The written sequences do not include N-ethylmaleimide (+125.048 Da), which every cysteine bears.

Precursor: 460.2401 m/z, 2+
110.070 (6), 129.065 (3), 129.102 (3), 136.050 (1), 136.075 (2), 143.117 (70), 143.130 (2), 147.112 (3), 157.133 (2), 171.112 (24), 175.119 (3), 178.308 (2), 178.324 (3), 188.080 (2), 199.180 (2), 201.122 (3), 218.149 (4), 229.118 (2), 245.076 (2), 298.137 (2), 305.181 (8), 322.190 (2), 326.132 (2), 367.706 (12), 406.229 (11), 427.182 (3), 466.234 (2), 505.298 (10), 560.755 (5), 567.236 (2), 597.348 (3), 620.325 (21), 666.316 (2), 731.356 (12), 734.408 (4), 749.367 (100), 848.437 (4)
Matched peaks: {"y1-H2O": 129.102, "a2": 143.117, "y1": 147.112, "b2": 171.112, "y2-NH3": 201.122, "y2": 218.149, "internal VE": 229.118, "internal ED": 245.076, "y3": 305.181, "y4": 406.229, "y5": 505.298, "y6": 620.325, "y7-H2O": 731.356, "y7": 749.367, "y8": 848.437}
Candidates, best first:
- AVEDVTSAK: 99%
Modifications: none; Calculated mass: 918.4658 Da; Matched intensity: 81%; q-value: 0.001; Precursor neutral mass: 918.466 Da; Cleavage: one end was not made by the enzyme

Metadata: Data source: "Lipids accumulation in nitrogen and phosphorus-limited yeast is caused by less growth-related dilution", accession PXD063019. Species listed for the study: Yarrowia lipolytica and Rhodotorula toruloides. Conditions of this sample: strain: IFO0880; material: cells; method: label-free data-dependent acquisition, Orbitrap Fusion Lumos. Enzyme used for proteolysis: trypsin. The fragments were produced by HCD.